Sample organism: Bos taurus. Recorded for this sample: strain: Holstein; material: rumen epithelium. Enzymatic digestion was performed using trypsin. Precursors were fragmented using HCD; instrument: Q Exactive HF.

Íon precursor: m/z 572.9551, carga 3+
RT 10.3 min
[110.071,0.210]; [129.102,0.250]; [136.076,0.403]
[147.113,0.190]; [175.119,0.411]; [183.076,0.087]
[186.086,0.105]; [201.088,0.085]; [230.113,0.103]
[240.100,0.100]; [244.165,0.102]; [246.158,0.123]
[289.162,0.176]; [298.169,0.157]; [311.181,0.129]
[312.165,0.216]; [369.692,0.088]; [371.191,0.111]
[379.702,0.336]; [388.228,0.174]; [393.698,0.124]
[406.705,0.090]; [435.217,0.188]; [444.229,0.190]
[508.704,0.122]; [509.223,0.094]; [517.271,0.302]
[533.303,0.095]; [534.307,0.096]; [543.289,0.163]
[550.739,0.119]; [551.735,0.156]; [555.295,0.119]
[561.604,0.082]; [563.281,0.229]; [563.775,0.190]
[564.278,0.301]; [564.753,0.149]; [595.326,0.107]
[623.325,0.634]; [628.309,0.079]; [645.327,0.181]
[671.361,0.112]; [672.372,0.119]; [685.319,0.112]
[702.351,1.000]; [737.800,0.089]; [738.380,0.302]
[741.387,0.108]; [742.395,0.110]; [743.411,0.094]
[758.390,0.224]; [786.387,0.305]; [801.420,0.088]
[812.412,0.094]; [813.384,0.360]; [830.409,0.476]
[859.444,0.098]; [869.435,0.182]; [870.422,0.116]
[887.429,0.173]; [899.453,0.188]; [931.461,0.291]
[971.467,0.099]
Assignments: y1 175.119, y2 289.162, y3 388.228, y4 517.271, y5 645.327, y6 702.351, y7 830.409, y8 931.461, b3 311.181, b6 623.325, b6++ 312.165, b7 786.387, b7++ 393.698, b8 887.429, y5-NH3 628.309, y6-NH3 685.319, y7-NH3 813.384, y7-H2O++ 406.705, b8-H2O++ 435.217, a6 595.326, a7 758.390, a8 859.444, int. QG 186.086, int. TQ 230.113, immonium Y 136.076
Peptide call: PGRPSQYTQGQEVNR, probability 99%
PTMs: none | Elemental formula: C71H113N25O25 | Calculated mass: 1715.8339 Da | Matched intensity: 53% | Bond coverage: 10 of 14 | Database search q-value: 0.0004 | From protein: Repetin (RPTN, A0A3Q1M4I0) | Protein positions: 802-816 | Taxon: Bos taurus | Residues the ladder does not order: P1-R3, P4-Q6